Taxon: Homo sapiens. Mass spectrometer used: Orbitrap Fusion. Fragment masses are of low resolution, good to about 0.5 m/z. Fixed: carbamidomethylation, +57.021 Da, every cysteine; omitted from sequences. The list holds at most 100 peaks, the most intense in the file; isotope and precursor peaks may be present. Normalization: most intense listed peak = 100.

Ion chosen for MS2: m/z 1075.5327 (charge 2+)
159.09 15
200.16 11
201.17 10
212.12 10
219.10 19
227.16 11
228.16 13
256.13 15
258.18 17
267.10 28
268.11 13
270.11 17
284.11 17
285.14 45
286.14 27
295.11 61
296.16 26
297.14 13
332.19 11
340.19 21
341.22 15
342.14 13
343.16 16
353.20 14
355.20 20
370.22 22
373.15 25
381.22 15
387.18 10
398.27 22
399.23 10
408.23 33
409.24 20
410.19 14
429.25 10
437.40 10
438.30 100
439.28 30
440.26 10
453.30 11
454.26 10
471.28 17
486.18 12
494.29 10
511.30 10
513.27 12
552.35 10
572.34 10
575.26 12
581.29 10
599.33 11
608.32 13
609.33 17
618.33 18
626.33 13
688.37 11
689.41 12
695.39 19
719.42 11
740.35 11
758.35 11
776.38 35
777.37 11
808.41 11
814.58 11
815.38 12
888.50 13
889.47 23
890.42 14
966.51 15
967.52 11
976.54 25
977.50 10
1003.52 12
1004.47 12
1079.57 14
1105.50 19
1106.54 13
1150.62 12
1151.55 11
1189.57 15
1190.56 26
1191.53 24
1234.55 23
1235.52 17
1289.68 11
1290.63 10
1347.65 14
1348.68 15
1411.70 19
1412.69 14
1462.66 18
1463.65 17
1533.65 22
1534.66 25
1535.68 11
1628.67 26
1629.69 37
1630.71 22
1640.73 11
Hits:
- VWSMLADLEESLGTFQSTK[Label:13C(6)15N(2)] | confident
Modifications: a heavy SILAC label on K19; Chemical formula: C89[13C]6H148N20[15N]2O32S; Calculated monoisotopic mass: 2149.0493 Da; Precursor error: +0.7 ppm; Intensity explained: 30%; Order not shown by the fragments: V1-W2, M4-L5, T18-K19
Annotated peaks:
- 256.13: y2
- 343.16: y3
- 471.28: y4
- 618.33: y5
- 719.42: y6
- 776.38: y7
- 889.47: y8
- 976.54: y9
- 1105.50: y10
- 1234.55: y11
- 1347.65: y12
- 1462.66: y13
- 1533.65: y14
- 286.14: b2
- 373.15: b3
- 688.37: b6
- 355.20: b3-H2O
- 486.18: b4-H2O
- 599.33: b5-H2O
- 258.18: a2
- 888.50: a8
- 758.35: y7-H2O or y14-H2O 2+
- 159.09: immonium W
- 777.37: y7 isotope
- 890.42: y8 isotope
- 977.50: y9 isotope
- 1106.54: y10 isotope
- 1235.52: y11 isotope
- 1463.65: y13 isotope
- 1534.66: y14 isotope